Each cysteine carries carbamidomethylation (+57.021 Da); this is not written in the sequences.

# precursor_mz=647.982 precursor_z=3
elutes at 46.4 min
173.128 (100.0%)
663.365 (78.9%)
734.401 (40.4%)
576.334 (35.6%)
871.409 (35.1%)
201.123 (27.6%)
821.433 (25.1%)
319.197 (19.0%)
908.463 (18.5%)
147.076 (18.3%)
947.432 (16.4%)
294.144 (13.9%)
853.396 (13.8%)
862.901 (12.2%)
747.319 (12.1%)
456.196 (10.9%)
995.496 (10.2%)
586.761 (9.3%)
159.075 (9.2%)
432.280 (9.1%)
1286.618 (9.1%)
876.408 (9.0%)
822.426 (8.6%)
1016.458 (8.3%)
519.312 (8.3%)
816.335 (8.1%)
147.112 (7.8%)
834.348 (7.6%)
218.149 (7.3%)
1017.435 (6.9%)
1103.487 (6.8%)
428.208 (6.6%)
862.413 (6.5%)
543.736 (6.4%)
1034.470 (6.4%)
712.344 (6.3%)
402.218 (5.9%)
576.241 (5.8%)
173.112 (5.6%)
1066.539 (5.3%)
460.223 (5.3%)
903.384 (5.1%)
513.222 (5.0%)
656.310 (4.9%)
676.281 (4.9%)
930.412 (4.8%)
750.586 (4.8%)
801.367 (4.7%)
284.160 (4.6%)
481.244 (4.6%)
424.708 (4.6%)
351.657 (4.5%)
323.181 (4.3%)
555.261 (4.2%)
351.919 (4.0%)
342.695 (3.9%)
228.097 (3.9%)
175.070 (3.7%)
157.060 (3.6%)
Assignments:
| m/z | ion |
|---|---|
| 147.11 | y1 +K |
| 218.15 | y2 +A |
| 319.20 | y3 +T |
| 432.28 | y4 +L |
| 519.31 | y5 +S |
| 576.33 | y6 +G |
| 663.37 | y7 +S |
| 734.40 | y8 +A |
| 821.43 | y9 +S |
| 908.46 | y10 +S |
| 995.50 | y11 +S |
| 1066.54 | y12 +A |
| 1286.62 | y14 +GY |
| 712.34 | y15(2+) +H |
| 871.41 | y18(2+) +GNF |
| 201.12 | b2 +SL |
| 656.31 | b6 |
| 947.43 | b9 +GYA |
| 1034.47 | b10 +S |
| 862.90 | b18(2+) |
| 323.18 | y7-18(2+) |
| 402.22 | y9-18(2+) |
| 930.41 | b9-17 |
| 1016.46 | b10-18 |
| 1017.44 | b10-17 |
| 1103.49 | b11-18 |
| 747.32 | b16-17(2+) |
| 173.13 | a2 |
| 147.08 | internal SS-28 |
| 157.06 | internal SS-18 |
| 159.08 | internal AS |
| 175.07 | internal SS |
| 456.20 | internal GNFH |
Leading candidate: SLGNFHGYASSSASGSLTAK 99%
PTMs: none; Elemental formula: C83H128N24O30; Monoisotopic mass: 1940.9228 Da; Explained intensity: 78%; Bond coverage: 15 of 19; Precursor neutral mass: 1940.924 Da; Order not shown by the fragments: S1-L2, G3-F5, G7-Y8

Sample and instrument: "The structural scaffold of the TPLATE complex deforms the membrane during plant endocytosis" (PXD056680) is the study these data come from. The biological source of the sample is Arabidopsis thaliana. Proteins were digested with trypsin.